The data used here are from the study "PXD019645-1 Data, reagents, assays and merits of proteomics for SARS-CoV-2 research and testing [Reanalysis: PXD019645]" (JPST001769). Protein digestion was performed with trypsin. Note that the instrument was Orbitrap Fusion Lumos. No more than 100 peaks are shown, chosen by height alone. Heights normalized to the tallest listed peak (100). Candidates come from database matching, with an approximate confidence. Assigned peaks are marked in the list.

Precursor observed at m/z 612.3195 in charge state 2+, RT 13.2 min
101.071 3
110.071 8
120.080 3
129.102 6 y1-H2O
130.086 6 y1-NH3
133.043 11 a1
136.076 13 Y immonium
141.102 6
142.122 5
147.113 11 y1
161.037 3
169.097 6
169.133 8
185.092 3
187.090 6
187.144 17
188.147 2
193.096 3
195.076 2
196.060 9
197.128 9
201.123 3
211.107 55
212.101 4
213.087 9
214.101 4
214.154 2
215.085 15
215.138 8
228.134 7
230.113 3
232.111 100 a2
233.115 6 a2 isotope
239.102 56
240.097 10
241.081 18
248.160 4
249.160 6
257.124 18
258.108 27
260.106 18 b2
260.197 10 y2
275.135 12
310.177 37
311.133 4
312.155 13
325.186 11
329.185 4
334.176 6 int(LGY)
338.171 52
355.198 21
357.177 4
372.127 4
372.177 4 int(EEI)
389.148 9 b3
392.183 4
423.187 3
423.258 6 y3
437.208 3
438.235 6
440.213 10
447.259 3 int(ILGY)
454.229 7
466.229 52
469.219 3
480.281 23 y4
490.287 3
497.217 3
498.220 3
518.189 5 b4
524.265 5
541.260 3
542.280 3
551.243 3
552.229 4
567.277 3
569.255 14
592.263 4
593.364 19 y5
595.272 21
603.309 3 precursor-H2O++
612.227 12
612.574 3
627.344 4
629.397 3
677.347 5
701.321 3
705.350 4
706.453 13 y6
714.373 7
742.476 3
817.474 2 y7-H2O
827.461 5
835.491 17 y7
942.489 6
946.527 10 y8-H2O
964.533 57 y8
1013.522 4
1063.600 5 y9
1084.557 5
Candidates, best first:
1. C(+57.02)VEEILGYLK [secure, 99%]
Mods: carbamidomethylation on C1 | Chemical formula: C55H90N12O17S | Calculated monoisotopic mass: 1222.6268 Da | Mass error: -1.9 ppm | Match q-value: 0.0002 | Residues whose order the peaks leave open: none